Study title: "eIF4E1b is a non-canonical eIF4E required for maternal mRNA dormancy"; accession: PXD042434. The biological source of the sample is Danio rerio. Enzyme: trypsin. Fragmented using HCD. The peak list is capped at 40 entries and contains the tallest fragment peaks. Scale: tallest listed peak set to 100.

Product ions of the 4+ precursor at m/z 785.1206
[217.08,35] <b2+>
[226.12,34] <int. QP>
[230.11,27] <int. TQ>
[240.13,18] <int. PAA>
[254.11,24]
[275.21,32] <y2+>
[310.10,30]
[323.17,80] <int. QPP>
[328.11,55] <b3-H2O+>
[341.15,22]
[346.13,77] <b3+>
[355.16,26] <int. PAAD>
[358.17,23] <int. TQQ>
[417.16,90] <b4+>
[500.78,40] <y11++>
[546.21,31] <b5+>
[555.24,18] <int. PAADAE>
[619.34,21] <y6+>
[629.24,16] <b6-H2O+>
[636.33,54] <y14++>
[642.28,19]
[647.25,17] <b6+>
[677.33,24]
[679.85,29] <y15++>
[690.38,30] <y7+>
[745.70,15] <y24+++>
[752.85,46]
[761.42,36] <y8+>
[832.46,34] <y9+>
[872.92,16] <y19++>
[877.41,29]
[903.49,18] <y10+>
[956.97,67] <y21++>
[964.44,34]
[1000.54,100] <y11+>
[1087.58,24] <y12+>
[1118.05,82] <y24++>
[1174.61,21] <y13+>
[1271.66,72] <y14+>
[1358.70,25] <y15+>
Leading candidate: [Acetyl]-SSEAETQQPPQPAADAESPSSPAAAATAGDKK (prob. 0.99)
Modifications: acetylation on the N-terminus
Chemical formula: C129H205N37O54
Calculated mass: 3136.4433 Da
Intensity explained: 85%
Cleavages seen: 19 of 31
Source protein: Y-box-binding protein 1 (ybx1, B5DE31)
Protein positions: 2-33